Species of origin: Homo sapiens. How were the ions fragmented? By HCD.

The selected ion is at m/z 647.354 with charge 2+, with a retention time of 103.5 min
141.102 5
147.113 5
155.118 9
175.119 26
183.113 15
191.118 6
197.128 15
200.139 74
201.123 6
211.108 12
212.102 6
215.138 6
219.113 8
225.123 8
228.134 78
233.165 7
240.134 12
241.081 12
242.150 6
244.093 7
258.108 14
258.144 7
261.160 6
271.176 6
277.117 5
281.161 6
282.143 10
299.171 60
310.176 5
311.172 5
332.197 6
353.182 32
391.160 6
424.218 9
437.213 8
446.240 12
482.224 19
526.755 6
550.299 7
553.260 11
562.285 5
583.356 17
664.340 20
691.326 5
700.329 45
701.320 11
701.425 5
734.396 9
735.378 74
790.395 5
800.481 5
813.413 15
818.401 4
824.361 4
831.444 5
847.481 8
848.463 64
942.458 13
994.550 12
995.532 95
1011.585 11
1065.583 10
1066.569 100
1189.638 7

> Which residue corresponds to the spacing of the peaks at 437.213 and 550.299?
The difference is 113.086, which corresponds to leucine or isoleucine (L/I), residue mass 113.084.

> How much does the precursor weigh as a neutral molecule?
The expression (m/z − 1.00728) × 2 evaluates to 1292.693 Da.

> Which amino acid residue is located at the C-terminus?
Arginine (R).

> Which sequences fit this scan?
NLAFIANLFN(deam)R (firm, 99%)

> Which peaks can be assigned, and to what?
175.119: y1+
191.118: internal AF-CO
200.139: a2+
211.108: b2-NH3+
219.113: internal AF
228.134: b2+
233.165: internal FI-CO
261.160: internal FI
271.176: a3+
281.161: b3-H2O+
282.143: b3-NH3+
299.171: b3+
332.197: internal LAF
437.213: y3+
446.240: b4+
550.299: y4+
664.340: y5+
735.378: y6+
848.463: y7+
995.532: y8+
1066.569: y9+

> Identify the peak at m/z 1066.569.
mz=1066.569; ion=y9+; description=the last 9 residues (AFIANLFNR), charge 1+

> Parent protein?
Plastin-2 (LCP1, P13796), residues 363 to 373.

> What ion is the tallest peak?
m/z 1066.569 is y9+: the last 9 residues (AFIANLFNR), charge 1+.